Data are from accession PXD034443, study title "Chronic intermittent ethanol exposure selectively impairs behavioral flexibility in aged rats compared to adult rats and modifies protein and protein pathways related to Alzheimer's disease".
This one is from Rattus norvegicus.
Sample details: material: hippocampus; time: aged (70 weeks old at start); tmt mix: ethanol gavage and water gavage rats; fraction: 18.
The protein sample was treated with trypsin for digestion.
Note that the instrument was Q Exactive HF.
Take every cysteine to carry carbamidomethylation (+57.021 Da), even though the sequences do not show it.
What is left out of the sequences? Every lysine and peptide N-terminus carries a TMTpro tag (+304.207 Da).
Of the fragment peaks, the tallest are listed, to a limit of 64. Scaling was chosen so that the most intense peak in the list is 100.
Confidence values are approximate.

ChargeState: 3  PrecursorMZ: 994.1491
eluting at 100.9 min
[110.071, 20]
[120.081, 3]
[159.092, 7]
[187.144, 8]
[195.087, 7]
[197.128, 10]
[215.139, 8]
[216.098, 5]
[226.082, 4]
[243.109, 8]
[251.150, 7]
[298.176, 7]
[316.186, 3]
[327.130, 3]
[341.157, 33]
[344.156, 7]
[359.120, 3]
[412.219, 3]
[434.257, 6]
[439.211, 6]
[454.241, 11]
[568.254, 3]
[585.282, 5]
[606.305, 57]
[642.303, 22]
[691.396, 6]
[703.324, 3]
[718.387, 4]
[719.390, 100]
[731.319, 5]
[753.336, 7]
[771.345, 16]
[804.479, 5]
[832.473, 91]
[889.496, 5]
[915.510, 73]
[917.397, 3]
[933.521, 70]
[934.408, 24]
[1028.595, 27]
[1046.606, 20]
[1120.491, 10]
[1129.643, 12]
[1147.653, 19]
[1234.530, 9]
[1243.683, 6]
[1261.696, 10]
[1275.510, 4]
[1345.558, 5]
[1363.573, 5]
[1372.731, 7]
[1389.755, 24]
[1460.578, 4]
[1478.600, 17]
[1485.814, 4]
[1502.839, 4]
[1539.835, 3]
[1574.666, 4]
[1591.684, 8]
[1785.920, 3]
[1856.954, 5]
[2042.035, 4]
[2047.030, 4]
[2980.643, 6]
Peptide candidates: {"EGDIITLTNQIDENWYEGMLHGQ": "leaning, 65%", "EGDLITLTNQIDENWYEGMLHGQ": "doubtful, 30%"}
Precursor neutral mass: 2979.425 Da
Peak identities (top candidate): 719.390 [b4], 832.473 [b5], 915.510 [b6-18], 933.521 [b6], 606.305 [b3], 341.157 [y3], 1028.595 [b7-18], 1389.755 [b10], 934.408 [y8], 642.303 [y6], 1046.606 [b7], 110.071 [immonium H], 1147.653 [b8], 1478.600 [y12], 771.345 [y7], 1129.643 [b8-18], 454.241 [y4], 197.128 [int(IT-18)], 1120.491 [y9], 1261.696 [b9], 1234.530 [y10], 215.139 [int(IT)], 187.144 [int(IT-28)], 243.109 [int(NQ)], 1591.684 [y13], 344.156 [int(TNQ)], 251.150 [int(LH)], 1372.731 [b10-17], 195.087 [int(HG)], 298.176 [int(TLT-18)], 753.336 [y7-18], 159.092 [immonium W], 439.211 [int(GMLH)], 434.257 [b1], 1243.683 [b9-18], 691.396 [a4], 804.479 [a5], 1363.573 [y11], 216.098 [int(TN)], 1345.558 [y11-18], 585.282 [y5], 1460.578 [y12-18], 1485.814 [b11-17], 1502.839 [b11], 2047.030 [b15], 1574.666 [y13-17], 568.254 [y5-17], 359.120 [int(DEN)], 917.397 [y15^2], 316.186 [int(TLT)]